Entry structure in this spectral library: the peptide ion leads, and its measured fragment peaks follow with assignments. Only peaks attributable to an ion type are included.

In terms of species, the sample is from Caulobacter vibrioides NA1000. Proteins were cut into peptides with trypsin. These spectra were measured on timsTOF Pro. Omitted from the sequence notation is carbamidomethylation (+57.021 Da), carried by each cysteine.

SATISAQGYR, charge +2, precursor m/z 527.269
• 242.11:44 <b3-H2O>
• 260.12:115 <b3>
• 355.19:35 <b4-H2O>
• 378.17:12 <y3-NH3>
• 395.20:108 <y3>
• 397.71:25 <y7²⁺>
• 448.23:20 <y8²⁺>
• 506.24:21 <y4-NH3>
• 523.26:79 <y4>
• 577.27:28 <y5-NH3>
• 594.30:251 <y5>
• 681.33:1000 <y6>
• 794.41:336 <y7>
• 877.45:105 <y8-H2O>
• 895.46:171 <y8>
ID confidence: high

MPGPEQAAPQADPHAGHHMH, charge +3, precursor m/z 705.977
• 412.18:193 <internal GPEQ>
• 424.18:162 <y3>
• 462.20:854 <y8²⁺>
• 561.24:109 <y4>
• 610.94:294 <y17³⁺>
• 618.26:140 <y5>
• 711.32:200 <b7>
• 782.34:429 <b8>
• 802.85:204 <y15²⁺>
• 923.41:340 <y8>
• 1829.82:509 <b18>
• 1960.86:533 <b19>
• 1984.87:1000 <y19>
ID confidence: high

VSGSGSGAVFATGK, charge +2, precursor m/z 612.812
• 305.18:198 <y3>
• 370.17:98 <b5-H2O>
• 376.22:171 <y4>
• 482.24:77 <y11-H2O²⁺>
• 491.25:96 <y11²⁺>
• 519.76:166 <y12²⁺>
• 523.29:704 <y5>
• 603.81:263 <parent-H2O²⁺>
• 622.35:345 <y6>
• 693.39:229 <y7>
• 750.41:575 <y8>
• 837.44:280 <y9>
• 894.47:716 <y10>
• 963.49:226 <y11-H2O>
• 981.51:167 <y11>
• 1020.51:314 <y12-H2O>
• 1038.52:543 <y12>
• 1107.55:648 <y13-H2O>
• 1125.55:1000 <y13>
• 1224.62:994 <parent>
ID confidence: high

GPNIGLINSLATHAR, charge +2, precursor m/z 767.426
• 269.12:69 <b3>
• 325.18:17 <internal PNI>
• 354.21:91 <a4>
• 382.21:137 <b4>
• 422.20:18 <b5-NH3>
• 484.26:60 <y4>
• 495.29:23 <internal PNIGL>
• 524.32:113 <a6>
• 535.28:69 <b6-NH3>
• 552.31:128 <b6>
• 555.30:63 <y5>
• 637.40:58 <a7>
• 648.37:56 <b7-NH3>
• 665.41:36 <b7>
• 668.39:30 <y6>
• 755.41:38 <y7>
• 869.46:181 <y8>
• 982.54:181 <y9>
• 1095.62:36 <y10>
• 1135.62:18 <y11-NH3>
• 1152.65:245 <y11>
• 1265.74:22 <y12>
• 1533.84:1000 <parent>
ID confidence: high

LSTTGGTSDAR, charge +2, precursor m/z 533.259
• 246.15:156 <y2>
• 284.16:165 <b3-H2O>
• 373.68:69 <y8-H2O²⁺>
• 385.20:143 <b4-H2O>
• 424.20:345 <y9-H2O²⁺>
• 549.26:156 <y5>
• 606.29:162 <y6>
• 645.30:64 <y7-H2O>
• 663.31:1000 <y7>
• 705.35:52 <b8>
• 764.35:427 <y8>
• 847.38:331 <y9-H2O>
• 865.40:475 <y9>
• 952.43:200 <y10>
ID confidence: high